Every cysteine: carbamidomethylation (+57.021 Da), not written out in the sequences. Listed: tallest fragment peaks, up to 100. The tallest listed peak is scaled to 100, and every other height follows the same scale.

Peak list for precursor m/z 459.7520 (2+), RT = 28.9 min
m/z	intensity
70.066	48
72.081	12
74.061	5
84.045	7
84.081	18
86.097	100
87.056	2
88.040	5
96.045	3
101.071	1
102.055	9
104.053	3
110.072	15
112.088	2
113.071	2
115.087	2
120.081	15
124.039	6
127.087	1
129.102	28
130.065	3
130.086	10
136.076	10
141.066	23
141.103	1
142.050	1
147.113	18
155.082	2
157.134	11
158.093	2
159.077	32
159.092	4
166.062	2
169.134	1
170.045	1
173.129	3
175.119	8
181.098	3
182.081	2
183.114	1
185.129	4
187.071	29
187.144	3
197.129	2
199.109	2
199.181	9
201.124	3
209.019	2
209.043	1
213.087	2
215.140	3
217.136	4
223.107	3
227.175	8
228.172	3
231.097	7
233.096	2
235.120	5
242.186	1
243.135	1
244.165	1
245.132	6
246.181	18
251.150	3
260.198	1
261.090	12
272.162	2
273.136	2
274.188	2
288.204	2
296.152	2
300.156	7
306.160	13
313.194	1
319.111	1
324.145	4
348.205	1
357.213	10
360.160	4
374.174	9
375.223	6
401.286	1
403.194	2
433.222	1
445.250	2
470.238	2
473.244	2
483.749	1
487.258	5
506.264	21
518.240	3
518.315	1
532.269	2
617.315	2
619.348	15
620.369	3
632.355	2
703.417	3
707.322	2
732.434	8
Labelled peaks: 147.113 = y(1), 246.181 = y(2), 375.223 = y(3), 506.264 = y(4), 619.348 = y(5), 732.434 = y(6), 187.071 = b(2), 300.156 = b(3), 129.102 = y(1)-18, 130.086 = y(1)-17, 228.172 = y(2)-18, 357.213 = y(3)-18, 159.077 = a(2), 272.162 = a(3), 199.181 = internal LL-28, 215.140 = internal EL-28, 217.136 = internal LM-28, 227.175 = internal LL, 233.096 = internal ME-28, 243.135 = internal EL, 245.132 = internal LM, 261.090 = internal ME, 360.160 = internal MEV, 374.174 = internal LME, 473.244 = internal LMEV, 487.258 = internal ELLM, 72.081 = imm(V), 84.045 = imm(E-18), 84.081 = imm(K-17), 86.097 = imm(L/I), 102.055 = imm(E), 104.053 = imm(M)
Sequence: GELLMEVK
Estimated confidence: confident
Could also be: none close
Modified residues: none; Precursor error: +0.3 ppm; Measured neutral mass: 917.489 Da; Order taken from the database: G1-E2

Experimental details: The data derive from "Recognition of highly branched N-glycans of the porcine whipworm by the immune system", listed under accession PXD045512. Derived from Trichuris suis. Proteolysis: trypsin. Source instrument: Q Exactive.